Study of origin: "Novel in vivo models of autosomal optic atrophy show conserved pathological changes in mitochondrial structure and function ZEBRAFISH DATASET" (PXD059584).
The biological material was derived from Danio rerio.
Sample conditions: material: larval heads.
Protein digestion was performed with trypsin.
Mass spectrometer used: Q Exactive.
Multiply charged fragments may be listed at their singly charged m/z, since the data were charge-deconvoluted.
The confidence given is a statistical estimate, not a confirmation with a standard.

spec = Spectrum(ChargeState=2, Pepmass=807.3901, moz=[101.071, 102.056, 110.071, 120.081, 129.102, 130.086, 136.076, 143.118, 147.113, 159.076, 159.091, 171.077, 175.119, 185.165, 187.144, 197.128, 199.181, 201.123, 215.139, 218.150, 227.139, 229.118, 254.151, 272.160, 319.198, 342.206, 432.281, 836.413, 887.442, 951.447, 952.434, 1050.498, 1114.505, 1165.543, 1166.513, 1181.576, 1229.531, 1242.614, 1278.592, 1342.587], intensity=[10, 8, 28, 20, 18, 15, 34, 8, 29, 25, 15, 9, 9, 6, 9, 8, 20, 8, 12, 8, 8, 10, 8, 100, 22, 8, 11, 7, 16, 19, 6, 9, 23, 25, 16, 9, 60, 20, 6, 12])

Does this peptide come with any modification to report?
Yes. Present: oxidation on M9.

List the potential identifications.
TGLIDYDQM[Oxidation]ELTAK
Estimated confidence: firm

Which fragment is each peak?
147.113 y1 | 218.150 y2 | 319.198 y3 | 432.281 y4 | 836.413 y7 | 951.447 y8 | 1114.505 y9 | 1229.531 y10 | 159.076 b2 | 272.160 b3 | 129.102 y1-18 | 130.086 y1-17 | 201.123 y2-17 | 887.442 y8-64 | 1165.543 y10-64 | 254.151 b3-18 | 187.144 internal-LT-28 | 197.128 internal-LT-18 | 215.139 internal-LT | 229.118 internal-ID | 101.071 Q immonium | 102.056 E immonium | 136.076 Y immonium

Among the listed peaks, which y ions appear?
y1, y2, y3, y4, y7, y8, y9 and y10.